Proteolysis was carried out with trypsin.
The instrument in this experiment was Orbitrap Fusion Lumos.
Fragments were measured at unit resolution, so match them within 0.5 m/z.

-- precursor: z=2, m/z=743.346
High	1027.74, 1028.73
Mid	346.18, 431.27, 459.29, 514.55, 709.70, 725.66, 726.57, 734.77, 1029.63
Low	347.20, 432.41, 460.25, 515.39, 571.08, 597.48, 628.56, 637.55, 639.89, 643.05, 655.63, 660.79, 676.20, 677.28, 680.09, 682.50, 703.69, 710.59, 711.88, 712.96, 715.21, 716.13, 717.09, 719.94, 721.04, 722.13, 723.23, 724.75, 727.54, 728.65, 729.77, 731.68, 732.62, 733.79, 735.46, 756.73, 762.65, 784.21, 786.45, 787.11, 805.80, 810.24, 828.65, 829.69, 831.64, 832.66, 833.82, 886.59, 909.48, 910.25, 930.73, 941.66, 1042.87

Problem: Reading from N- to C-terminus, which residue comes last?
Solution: R = arginine.

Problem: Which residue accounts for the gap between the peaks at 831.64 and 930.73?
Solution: Gap of 99.09 observed, consistent with residue mass 99.07 for valine (V).

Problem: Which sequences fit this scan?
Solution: DDDIPVNQDEVAR
Assignment confidence: 99%

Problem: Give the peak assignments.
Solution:
y9 1027.74
y9 isotope 1028.73
y9++ 514.55
p-H2O++ 734.77
b3 346.18
b4 459.29
a4 431.27
y7 831.64
y7 isotope 832.66
b4 isotope 460.25
y8 930.73
b6-H2O 637.55

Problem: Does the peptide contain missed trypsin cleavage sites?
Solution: There are none.

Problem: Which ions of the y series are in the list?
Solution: y7, y8 and y9.

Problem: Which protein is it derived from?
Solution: Carboxypeptidase (SCPLe2-1, D8R643), residues 131 to 143; number of other genes with the same peptide: 1.

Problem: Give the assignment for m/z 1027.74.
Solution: Identity of m/z 1027.74: y9 - the last 9 residues (PVNQDEVAR), charge 1+.